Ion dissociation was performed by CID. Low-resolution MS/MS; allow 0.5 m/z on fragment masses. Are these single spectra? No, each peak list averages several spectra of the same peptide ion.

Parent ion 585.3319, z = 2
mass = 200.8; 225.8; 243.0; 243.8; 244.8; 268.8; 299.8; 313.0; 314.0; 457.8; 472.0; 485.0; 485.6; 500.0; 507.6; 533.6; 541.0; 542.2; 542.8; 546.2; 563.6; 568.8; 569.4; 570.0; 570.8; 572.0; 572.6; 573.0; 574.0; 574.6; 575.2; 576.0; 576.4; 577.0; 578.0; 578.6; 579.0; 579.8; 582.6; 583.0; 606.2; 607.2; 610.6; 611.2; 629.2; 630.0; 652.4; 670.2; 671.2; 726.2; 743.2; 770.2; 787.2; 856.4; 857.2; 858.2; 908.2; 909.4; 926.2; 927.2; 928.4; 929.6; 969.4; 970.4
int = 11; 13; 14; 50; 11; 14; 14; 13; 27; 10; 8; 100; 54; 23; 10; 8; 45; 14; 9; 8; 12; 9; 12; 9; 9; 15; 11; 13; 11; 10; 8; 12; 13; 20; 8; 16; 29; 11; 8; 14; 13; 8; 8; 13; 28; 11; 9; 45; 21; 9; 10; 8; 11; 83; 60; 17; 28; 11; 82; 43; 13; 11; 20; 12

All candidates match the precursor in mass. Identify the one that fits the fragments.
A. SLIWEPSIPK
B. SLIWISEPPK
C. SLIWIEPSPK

A, peptide SLIWEPSIPK.

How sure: 0.99
Interpreted peaks: y8²⁺ = 485.0, y7 = 856.4, b8 = 926.2, y2 = 243.8, y5 = 541.0, y6 = 670.2, b8 M+1 = 927.2, b5 = 629.2, b3 = 314.0, b4 = 500.0, y6 M+1 = 671.2, y8 = 969.4, prec-H2O²⁺ = 576.4, b5-H2O = 611.2, y8 M+1 = 970.4, b2 = 200.8, b6 = 726.2